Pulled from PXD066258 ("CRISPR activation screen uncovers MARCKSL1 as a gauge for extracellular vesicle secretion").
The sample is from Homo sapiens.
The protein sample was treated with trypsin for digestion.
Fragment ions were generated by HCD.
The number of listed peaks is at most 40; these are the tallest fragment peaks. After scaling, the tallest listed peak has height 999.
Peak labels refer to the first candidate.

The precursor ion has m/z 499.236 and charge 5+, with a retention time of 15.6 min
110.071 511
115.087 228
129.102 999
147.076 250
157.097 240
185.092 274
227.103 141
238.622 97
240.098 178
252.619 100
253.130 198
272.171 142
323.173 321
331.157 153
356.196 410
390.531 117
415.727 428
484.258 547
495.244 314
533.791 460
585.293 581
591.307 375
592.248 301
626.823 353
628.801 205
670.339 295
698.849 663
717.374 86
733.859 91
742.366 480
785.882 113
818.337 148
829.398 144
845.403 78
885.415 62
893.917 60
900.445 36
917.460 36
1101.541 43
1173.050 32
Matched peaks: [(272.171, "y2 +PR"), (415.727, "y7(2+)"), (484.258, "y8(2+) +H"), (323.173, "y8(3+)"), (533.791, "y9(2+) +V"), (356.196, "y9(3+)"), (591.307, "y10(2+) +D"), (626.823, "y11(2+) +A"), (670.339, "y12(2+) +S"), (698.849, "y13(2+) +G"), (742.366, "y14(2+) +S"), (495.244, "y14(3+)"), (785.882, "y15(2+) +S"), (829.398, "y16(2+) +S"), (893.917, "y17(2+) +E"), (733.859, "y14-NH3(2+)"), (240.098, "b2-NH3"), (252.619, "b4-H2O(2+)"), (592.248, "b5-NH3"), (818.337, "b7-NH3"), (157.097, "internal SP-CO"), (185.092, "internal SP"), (227.103, "internal PE"), (110.071, "Imm-H")]
Shortlist:
1) QQQHSPESSSGSADVHSVSERPR: 0.99
Calculated monoisotopic mass: 2491.1436 Da | Intensity explained: 69% | Cleavages seen: 12 of 22 | Precursor neutral mass: 2491.144 Da | Stretches of unproven order: Q1-P6, S17-R21, P22-R23